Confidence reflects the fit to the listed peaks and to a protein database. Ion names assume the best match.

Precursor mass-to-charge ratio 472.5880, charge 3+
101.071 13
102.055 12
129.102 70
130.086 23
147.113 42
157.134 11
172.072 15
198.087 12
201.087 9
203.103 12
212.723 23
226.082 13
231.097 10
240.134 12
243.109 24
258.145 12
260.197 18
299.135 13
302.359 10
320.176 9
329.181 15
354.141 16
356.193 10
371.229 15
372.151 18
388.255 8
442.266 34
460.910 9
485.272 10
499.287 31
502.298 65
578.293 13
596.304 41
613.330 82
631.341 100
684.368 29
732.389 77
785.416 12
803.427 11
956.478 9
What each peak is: {"147.113": "y1", "260.197": "y2", "388.255": "y3", "502.298": "y4", "631.341": "y5", "732.389": "y6", "803.427": "y7", "258.145": "b2", "329.181": "b3", "442.266": "b4", "499.287": "b5", "613.330": "b6", "684.368": "b7", "785.416": "b8", "129.102": "y1-H2O", "130.086": "y1-NH3", "371.229": "y3-NH3", "485.272": "y4-NH3", "956.478": "y9-H2O", "240.134": "b2-H2O", "596.304": "b6-NH3", "172.072": "int GN", "201.087": "int EA", "203.103": "int TE-CO", "231.097": "int TE", "243.109": "int NQ", "354.141": "int ENQ-H2O", "356.193": "int NQI", "372.151": "int ENQ", "101.071": "Imm-Q", "102.055": "Imm-E"}
ID: KEALGNATENQIK
Posterior probability: 99%
Other possibilities: -
Mods: none | Calculated mass: 1414.7416 Da | Precursor error: +0.4 ppm | Bonds covered: 11 of 12 | Precursor neutral mass: 1414.742 Da | Stretches of unproven order: K1-E2

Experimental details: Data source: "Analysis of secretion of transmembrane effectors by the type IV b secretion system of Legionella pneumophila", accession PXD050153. Organism of origin: Legionella pneumophila. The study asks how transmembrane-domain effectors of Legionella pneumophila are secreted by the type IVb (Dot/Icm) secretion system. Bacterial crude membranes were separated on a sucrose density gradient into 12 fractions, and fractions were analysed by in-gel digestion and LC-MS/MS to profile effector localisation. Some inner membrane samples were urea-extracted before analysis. enzyme=trypsin. Instrument: Q Exactive, HCD.